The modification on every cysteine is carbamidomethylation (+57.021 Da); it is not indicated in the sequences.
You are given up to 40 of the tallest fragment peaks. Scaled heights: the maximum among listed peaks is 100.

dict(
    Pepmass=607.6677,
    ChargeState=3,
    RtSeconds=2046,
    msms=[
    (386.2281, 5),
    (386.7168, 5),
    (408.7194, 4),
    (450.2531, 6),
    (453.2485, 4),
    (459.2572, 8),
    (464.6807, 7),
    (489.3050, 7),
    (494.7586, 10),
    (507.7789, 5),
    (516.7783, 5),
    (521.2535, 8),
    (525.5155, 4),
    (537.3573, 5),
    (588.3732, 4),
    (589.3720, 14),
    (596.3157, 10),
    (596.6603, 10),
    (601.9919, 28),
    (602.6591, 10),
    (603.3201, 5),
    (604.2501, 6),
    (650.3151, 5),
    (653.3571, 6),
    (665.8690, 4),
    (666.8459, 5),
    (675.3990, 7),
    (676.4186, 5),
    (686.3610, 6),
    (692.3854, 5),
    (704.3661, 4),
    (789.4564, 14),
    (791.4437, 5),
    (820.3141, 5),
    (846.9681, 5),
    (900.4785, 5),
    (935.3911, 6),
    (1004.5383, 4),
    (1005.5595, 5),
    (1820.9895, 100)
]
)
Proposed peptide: KNKIDFASQNSVLTQK
Match probability: 90%
Chemical formula: C79H133N23O26
Calculated mass: 1819.9792 Da
Error: +1.1 ppm
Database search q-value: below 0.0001
Protein: Outer membrane protein, cobalt-zinc-cadmium efflux system (SAMN05444388_11472, A0A1M5UNJ6)
Taxon: Flavobacterium johnsoniae
Order taken from the database: K1-A7, L13-K16
Interpreted peaks: y7-NH3²⁺ (386.7168) | y8-H2O²⁺ (450.2531) | y8²⁺ (459.2572) | y4 (489.3050) | b9²⁺ (516.7783) | y5 (588.3732) | precursor-NH3³⁺ (601.9919) | b12²⁺ (666.8459) | y6 (675.3990) | y8-NH3 (900.4785) | y9 (1004.5383) | precursor (1820.9895)

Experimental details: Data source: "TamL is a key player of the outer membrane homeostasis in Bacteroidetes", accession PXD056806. Derived from Flavobacterium johnsoniae. The sample: medium: CYE medium. The digesting enzyme was trypsin. Instrument = timsTOF Pro.